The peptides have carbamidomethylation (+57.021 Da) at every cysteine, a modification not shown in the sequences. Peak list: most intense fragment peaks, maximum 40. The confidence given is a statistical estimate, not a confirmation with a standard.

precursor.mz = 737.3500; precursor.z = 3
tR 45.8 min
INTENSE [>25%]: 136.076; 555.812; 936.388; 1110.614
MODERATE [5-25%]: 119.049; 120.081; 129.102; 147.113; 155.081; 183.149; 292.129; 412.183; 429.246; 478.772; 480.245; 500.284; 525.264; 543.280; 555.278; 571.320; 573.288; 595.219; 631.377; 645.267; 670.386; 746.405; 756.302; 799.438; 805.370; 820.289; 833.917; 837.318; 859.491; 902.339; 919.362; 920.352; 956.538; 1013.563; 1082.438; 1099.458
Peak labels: y1 at 147.113; y6 at 631.377; y7 at 746.405; y8 at 859.491; y9 at 956.538; y9 2+ at 478.772; y10 at 1013.563; y11 at 1110.614; y11 2+ at 555.812; b2 at 292.129; b5 at 595.219; b7 at 837.318; b8 at 936.388; b9 at 1099.458; y1-H2O at 129.102; b7-NH3 at 820.289; b8-NH3 at 919.362; internal-PG at 155.081; internal-PGPID at 480.245; imm. Y at 136.076
Interpretation: YQMGDQNVYPGPIDNSGLLK as its M+1 isotope
Confidence in the match: fairly high, 85%
Runners-up: nothing close
Mods: none
Calculated mass: 2208.0521 Da
Explained intensity: 74%
Cleavages seen: 11 of 19
Protein: Ubiquitin carboxyl-terminal hydrolase 15 (USP15, Q9Y4E8)
Taxon: Homo sapiens
Measured neutral mass: 2209.028 Da (M+1 peak)

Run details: Sample from Homo sapiens. Cleavage enzyme: trypsin. Fragmentation = HCD.